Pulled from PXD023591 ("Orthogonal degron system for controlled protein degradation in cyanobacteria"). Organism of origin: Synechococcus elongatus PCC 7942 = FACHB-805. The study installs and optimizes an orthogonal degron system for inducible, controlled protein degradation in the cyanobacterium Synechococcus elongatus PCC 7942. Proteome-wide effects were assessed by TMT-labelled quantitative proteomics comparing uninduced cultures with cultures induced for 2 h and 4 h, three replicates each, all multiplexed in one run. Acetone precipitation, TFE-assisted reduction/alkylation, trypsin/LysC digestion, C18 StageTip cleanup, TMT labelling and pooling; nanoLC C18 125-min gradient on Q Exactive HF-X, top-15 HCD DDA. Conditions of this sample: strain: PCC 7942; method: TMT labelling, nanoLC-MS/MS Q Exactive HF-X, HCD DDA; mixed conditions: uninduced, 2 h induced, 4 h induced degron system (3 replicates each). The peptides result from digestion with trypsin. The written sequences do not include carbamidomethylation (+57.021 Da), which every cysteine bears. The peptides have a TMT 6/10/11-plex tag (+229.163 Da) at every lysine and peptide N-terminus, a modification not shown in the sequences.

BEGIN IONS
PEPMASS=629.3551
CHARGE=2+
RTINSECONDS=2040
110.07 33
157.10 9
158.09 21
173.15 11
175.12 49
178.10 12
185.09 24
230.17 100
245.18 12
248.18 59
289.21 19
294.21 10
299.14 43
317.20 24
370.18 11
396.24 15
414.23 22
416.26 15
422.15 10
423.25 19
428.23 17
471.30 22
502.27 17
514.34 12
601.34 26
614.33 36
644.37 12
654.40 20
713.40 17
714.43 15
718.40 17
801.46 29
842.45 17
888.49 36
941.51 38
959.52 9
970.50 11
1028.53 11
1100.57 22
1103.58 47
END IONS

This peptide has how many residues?
9 residues in total.

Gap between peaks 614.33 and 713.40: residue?
Difference 99.07, in line with valine (V) (residue mass 99.07).

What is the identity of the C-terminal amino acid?
The residue is arginine (R).

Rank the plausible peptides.
SPAEVEQLR (firm)

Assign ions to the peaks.
230.17 [cleaved tag]; 175.12 [y1+]; 941.51 [y8+]; 614.33 [b4+]; 317.20 [b1+]; 158.09 [y1-NH3+]; 289.21 [a1+]; 842.45 [b6+]; 713.40 [b5+]; 416.26 [y3+]; 644.37 [y5+]; 970.50 [b7+]